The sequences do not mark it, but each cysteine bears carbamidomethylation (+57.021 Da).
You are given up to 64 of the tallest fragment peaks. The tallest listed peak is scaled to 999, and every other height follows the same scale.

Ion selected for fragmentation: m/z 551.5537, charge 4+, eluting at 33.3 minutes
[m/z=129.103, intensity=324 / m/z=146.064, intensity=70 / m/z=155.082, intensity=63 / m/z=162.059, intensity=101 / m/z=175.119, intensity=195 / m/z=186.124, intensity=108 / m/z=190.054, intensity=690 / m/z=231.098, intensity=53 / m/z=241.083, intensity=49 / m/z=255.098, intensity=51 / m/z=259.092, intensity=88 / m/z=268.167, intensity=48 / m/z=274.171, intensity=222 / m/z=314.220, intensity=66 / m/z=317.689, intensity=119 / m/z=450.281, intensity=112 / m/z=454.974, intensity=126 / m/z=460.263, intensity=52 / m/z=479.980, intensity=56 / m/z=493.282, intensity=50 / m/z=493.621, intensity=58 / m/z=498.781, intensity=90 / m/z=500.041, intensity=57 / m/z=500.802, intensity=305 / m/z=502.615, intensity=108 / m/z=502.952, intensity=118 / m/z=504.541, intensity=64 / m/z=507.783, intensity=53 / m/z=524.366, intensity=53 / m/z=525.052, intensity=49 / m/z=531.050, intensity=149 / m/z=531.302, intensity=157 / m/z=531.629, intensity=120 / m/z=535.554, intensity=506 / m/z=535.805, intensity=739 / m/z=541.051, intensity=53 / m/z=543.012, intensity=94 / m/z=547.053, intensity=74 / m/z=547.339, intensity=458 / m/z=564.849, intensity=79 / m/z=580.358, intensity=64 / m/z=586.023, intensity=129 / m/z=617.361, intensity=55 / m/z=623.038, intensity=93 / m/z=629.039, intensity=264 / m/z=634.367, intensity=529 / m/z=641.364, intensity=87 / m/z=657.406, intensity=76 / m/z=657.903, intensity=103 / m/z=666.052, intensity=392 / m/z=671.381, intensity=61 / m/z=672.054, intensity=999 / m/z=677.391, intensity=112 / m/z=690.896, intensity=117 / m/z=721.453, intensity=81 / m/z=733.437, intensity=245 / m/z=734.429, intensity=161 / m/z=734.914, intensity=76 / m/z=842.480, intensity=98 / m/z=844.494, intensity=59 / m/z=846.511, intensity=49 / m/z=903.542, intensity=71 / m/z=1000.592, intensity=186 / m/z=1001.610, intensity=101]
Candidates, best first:
- [Acetyl]-M[Oxidation]EEEGKKGKKPGIVSPFKR - 99%
Elemental formula: C97H163N27O29S
Theoretical neutral mass: 2202.1831 Da
Intensity explained: 67%
Bonds covered: 14 of 18
Protein: Cerebral cavernous malformations 2 protein (CCM2, Q9BSQ5)
Location: 1-19
Taxon: Homo sapiens
Stretches of unproven order: G5-K6, G8-K9, G12-I13, F17-K18
Labelled peaks:
m/z 155.082: internal PG
m/z 162.059: a(1)
m/z 175.119: y(1)
m/z 186.124: internal GK
m/z 190.054: b(1)
m/z 231.098: internal EE-28
m/z 241.083: internal EE-18
m/z 255.098: b(2)-64
m/z 259.092: internal EE
m/z 268.167: internal PGI
m/z 274.171: y(4)^2+
m/z 314.220: internal GKK
m/z 317.689: y(5)^2+
m/z 450.281: y(3)
m/z 500.802: y(9)^2+
m/z 535.554: parent-64^4+
m/z 535.805: parent-64^4+ isotope
m/z 543.012: y(15)^3+
m/z 547.053: parent-18^4+
m/z 547.339: y(4)
m/z 564.849: y(10)^2+
m/z 586.023: y(16)^3+
m/z 629.039: y(17)^3+
m/z 634.367: y(5)
m/z 657.406: y(12)^2+
m/z 657.903: y(12)^2+ isotope
m/z 672.054: y(18)^3+
m/z 721.453: y(13)^2+
m/z 733.437: y(6)
m/z 903.542: y(8)
m/z 1000.592: y(9)

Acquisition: Sample: Homo sapiens. Proteolytic enzyme: trypsin. MS2 fragmentation method: HCD.